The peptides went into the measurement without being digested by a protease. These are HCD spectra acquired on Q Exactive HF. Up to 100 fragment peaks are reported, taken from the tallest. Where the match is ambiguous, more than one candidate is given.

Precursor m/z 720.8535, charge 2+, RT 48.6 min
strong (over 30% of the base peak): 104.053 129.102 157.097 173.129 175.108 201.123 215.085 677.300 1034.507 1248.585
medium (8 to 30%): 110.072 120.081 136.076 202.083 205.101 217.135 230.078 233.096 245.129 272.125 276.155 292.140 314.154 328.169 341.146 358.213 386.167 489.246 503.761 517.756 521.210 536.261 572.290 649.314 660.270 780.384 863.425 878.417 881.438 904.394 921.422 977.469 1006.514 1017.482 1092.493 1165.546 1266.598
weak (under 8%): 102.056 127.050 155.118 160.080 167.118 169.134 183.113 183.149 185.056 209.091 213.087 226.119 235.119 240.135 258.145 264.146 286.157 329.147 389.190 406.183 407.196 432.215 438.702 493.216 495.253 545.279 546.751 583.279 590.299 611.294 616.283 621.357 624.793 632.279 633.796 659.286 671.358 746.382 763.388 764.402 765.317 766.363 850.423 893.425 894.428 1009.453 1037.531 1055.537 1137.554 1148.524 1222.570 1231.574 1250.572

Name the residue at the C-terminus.
Glycine, i.e. G.

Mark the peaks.
- 104.053: M immonium
- 110.072: H immonium
- 120.081: F immonium
- 129.102: a2
- 157.097: b2
- 173.129: int(TV-CO)
- 175.108: y2
- 183.113: int(TV-H2O)
- 201.123: int(TV)
- 202.083: int(DN-CO)
- 205.101: int(MT-CO)
- 215.085: int(MT-H2O)
- 217.135: int(PF-CO)
- 230.078: int(DN)
- 233.096: int(MT)
- 235.119: int(HP)
- 245.129: int(PF)
- 258.145: y3-H2O
- 272.125: b3
- 276.155: y3
- 292.140: int(PGH)
- 329.147: int(VDN)
- 358.213: int(PFI)
- 386.167: b4
- 389.190: y4-H2O
- 406.183: int(NPGH)
- 407.196: y4
- 517.756: b10^2+
- 536.261: int(PGHPF)
- 583.279: b11^2+
- 590.299: int(PFIMT)
- 624.793: b12-H2O^2+
- 633.796: b12^2+
- 659.286: b7-H2O
- 660.270: b7-NH3
- 677.300: b7
- 764.402: y7
- 893.425: a9
- 904.394: b9-NH3
- 921.422: b9
- 1006.514: a10
- 1017.482: b10-NH3
- 1034.507: b10
- 1037.531: y10-H2O
- 1055.537: y10
- 1137.554: a11
- 1148.524: b11-NH3
- 1165.546: b11
- 1248.585: b12-H2O
- 1266.598: b12

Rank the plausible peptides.
- GVDNPGHPFIMTVG (confident, 99%)

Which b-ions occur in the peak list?
b2, b3, b4, b7, b9, b10, b11 and b12.

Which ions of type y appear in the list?
y2, y3, y4, y7 and y10.

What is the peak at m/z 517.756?
m/z 517.756 = b10^2+; the first 10 residues (GVDNPGHPFI), charge 2+.

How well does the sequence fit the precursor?
The expected m/z is 720.8506, making the error +4.0 ppm.